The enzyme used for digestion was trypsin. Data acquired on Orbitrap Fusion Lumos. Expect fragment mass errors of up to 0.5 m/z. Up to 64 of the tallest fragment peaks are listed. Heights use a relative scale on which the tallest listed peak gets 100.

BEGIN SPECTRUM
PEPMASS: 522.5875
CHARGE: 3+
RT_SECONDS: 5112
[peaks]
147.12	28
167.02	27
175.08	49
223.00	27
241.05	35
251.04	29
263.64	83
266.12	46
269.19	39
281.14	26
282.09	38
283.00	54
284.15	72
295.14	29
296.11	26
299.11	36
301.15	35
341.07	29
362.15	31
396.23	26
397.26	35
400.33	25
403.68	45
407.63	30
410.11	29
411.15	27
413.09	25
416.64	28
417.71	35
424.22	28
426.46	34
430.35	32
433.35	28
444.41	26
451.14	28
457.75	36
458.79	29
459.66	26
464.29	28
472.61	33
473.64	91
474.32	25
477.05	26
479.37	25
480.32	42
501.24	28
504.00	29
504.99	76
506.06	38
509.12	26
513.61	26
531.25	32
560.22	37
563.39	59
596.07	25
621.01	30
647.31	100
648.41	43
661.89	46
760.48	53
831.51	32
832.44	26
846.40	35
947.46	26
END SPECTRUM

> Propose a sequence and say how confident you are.
IDNS[Phospho]PQAISYLHK (confidence 99%)

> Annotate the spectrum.
y1	147.12
y2	284.15
y3	397.26
y4	560.22
y5	647.31
y6	760.48
y7	831.51
y7²⁺	416.64
y8²⁺	480.32
b7²⁺	403.68
b9²⁺	504.00
y2-H2O	266.12
b5-H3PO4	509.12
b8-H2O²⁺	451.14
y5 iso1	648.41

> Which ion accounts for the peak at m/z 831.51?
m/z 831.51: y7, the last 7 residues (AISYLHK), charge 1+.

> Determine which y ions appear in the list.
y1, y2, y3, y4, y5, y6, y7 and y8.

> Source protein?
SCF E3 ubiquitin ligase complex F-box protein GRR1 (GRR1, P24814), residues 196 to 208.